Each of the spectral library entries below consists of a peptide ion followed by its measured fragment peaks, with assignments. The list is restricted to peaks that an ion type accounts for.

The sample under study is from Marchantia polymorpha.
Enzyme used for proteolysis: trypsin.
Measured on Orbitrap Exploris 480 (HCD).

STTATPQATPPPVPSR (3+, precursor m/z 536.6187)
145.097 (5) int(TA-CO)
155.081 (6) int(TA-H2O)
161.092 (17) a2
167.118 (3) int(PP-CO)
171.076 (7) b2-H2O
173.092 (10) int(TA)
175.119 (6) y1
189.087 (16) b2
195.113 (6) int(PP)
198.123 (5) int(PQ-CO)
200.103 (3) int(QA)
226.119 (35) int(PQ)
256.129 (4) int(TTA-H2O)
272.123 (10) b3-H2O
274.140 (3) int(TTA)
278.166 (8) y5^2+
297.155 (21) int(PQA)
309.156 (3) int(TPQ-H2O)
326.692 (62) y6^2+
327.167 (4) int(TPQ)
342.177 (5) y3-NH3
343.160 (5) b4-H2O
359.203 (15) y3
375.219 (48) y7^2+
391.233 (4) int(PPPV)
398.203 (16) int(ATPQ)
444.208 (6) b5-H2O
458.272 (3) y4
462.219 (6) b5
555.324 (55) y5
564.812 (7) y11-H2O^2+
652.377 (67) y6
669.318 (3) b7-H2O
687.328 (4) b7
732.406 (4) y7-NH3
740.357 (4) b8-H2O
749.430 (100) y7
841.402 (4) b9-H2O
850.478 (10) y8
903.501 (4) y9-H2O
921.513 (12) y9
Estimated confidence: 0.99

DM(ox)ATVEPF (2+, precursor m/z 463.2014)
120.081 (13) F immonium
166.086 (9) y1
263.070 (34) b2
263.138 (100) y2
334.107 (12) b3
417.143 (36) b4-H2O
435.153 (17) b4
516.211 (18) b5-H2O
599.267 (6) b6-CH4SO
Estimated confidence: 0.99